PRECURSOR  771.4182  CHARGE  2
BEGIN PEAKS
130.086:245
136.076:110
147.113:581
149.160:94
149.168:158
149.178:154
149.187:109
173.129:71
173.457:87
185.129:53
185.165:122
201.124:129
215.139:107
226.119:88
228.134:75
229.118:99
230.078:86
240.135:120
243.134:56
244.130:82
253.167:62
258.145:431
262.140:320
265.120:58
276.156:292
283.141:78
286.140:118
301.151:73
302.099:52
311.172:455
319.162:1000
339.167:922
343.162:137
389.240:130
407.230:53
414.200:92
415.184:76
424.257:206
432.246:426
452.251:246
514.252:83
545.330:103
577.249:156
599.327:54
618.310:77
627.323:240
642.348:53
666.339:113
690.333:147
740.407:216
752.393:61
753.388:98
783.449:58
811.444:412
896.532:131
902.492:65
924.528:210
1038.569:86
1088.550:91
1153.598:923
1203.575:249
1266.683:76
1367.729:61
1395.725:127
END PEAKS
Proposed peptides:
* IRNNEIAINDIEK 99%
Modifications: none
Monoisotopic mass: 1540.8209 Da
Precursor error: +0.6 ppm
Share of listed intensity explained: 40%
Bond coverage: 8 of 12
Protein match: Heat-inducible transcription repressor HrcA (hrcA, Q8RH08)
Protein's organism: Fusobacterium nucleatum
Measured neutral mass: 1540.822 Da
Stretches of unproven order: I1-E5
Fragment matches: 147.113 [y1 +K]; 276.156 [y2 +E]; 389.240 [y3 +I]; 618.310 [y5 +ND]; 627.323 [b5]; 740.407 [b6 +I]; 811.444 [b7 +A]; 924.528 [b8 +I]; 1038.569 [b9 +N]; 1153.598 [b10 +D]; 1266.683 [b11 +I]; 1395.725 [b12 +E]; 130.086 [y1-NH3]; 258.145 [y2-H2O]; 253.167 [b2-NH3]; 599.327 [a5]; 783.449 [a7]; 896.532 [a8]; 1367.729 [a12]; 343.162 [internal-IND]; 414.200 [internal-AIND]

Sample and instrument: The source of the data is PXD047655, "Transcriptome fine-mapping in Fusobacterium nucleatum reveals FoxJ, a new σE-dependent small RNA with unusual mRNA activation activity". Organism(s): Fusobacterium nucleatum subsp. nucleatum ATCC 23726. The sample: strain: ATCC 23726; material: cells; genome: NZ_CP028109.1. The peptides result from digestion with trypsin. The instrument in this experiment was Orbitrap Fusion; ions were fragmented by HCD.